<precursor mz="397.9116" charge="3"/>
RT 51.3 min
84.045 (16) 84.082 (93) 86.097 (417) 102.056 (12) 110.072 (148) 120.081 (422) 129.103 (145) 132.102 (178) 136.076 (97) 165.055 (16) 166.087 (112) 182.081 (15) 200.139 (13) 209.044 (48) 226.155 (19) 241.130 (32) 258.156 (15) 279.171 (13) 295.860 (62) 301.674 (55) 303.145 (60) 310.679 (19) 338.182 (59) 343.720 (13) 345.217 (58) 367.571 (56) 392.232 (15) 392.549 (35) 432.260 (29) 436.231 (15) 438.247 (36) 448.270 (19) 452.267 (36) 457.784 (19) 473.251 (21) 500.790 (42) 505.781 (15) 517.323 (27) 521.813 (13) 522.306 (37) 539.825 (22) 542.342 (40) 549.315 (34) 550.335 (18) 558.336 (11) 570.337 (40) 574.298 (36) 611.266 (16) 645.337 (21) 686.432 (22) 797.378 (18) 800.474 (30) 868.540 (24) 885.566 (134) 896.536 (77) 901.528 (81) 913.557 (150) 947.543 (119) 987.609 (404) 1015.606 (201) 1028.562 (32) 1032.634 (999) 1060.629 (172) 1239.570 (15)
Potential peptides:
1) SRVSKKNIFL [0.99]
Modifications: none | Theoretical neutral mass: 1190.7135 Da | Share of listed intensity explained: 53% | Backbone bonds with an ion: 5 of 9 | Source protein: Double-stranded RNA-specific adenosine deaminase (ADAR, P55265) | Organism: Homo sapiens | Precursor neutral mass: 1190.713 Da | Order not fixed by the main ion series: S1-K5
Fragment assignments:
84.045 (16) [?] 84.082 (93) [K-NH3 immonium] 86.097 (417) [L/I immonium] 102.056 (12) [?] 110.072 (148) [?] 120.081 (422) [F immonium] 129.103 (145) [?] 132.102 (178) [y1] 136.076 (97) [?] 165.055 (16) [?] 166.087 (112) [?] 182.081 (15) [?] 200.139 (13) [?] 209.044 (48) [?] 226.155 (19) [?] 241.130 (32) [?] 258.156 (15) [?] 279.171 (13) [y2] 295.860 (62) [?] 301.674 (55) [?] 303.145 (60) [?] 310.679 (19) [?] 338.182 (59) [?] 343.720 (13) [b6²⁺] 345.217 (58) [?] 367.571 (56) [?] 392.232 (15) [prec-NH3³⁺] 392.549 (35) [?] 432.260 (29) [?] 436.231 (15) [?] 438.247 (36) [?] 448.270 (19) [?] 452.267 (36) [?] 457.784 (19) [?] 473.251 (21) [?] 500.790 (42) [?] 505.781 (15) [?] 517.323 (27) [?] 521.813 (13) [b9-H2O²⁺] 522.306 (37) [b9-NH3²⁺] 539.825 (22) [?] 542.342 (40) [?] 549.315 (34) [?] 550.335 (18) [?] 558.336 (11) [b5] 570.337 (40) [?] 574.298 (36) [?] 611.266 (16) [?] 645.337 (21) [?] 686.432 (22) [b6] 797.378 (18) [?] 800.474 (30) [b7] 868.540 (24) [?] 885.566 (134) [a8] 896.536 (77) [b8-NH3] 901.528 (81) [?] 913.557 (150) [b8] 947.543 (119) [?] 987.609 (404) [?] 1015.606 (201) [?] 1028.562 (32) [?] 1032.634 (999) [a9] 1060.629 (172) [b9] 1239.570 (15) [?]

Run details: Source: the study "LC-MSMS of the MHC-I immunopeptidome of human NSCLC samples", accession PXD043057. The sample was taken from Homo sapiens. Recorded for this sample: material: lung tumor tissue; clinical group: non-small cell lung carcinoma; extract: MHC class I immunoprecipitation (W6/32), eluted peptides. The spectra come from peptides that were not subjected to protease digestion. The mass spectrometer used for acquisition was orbitrap.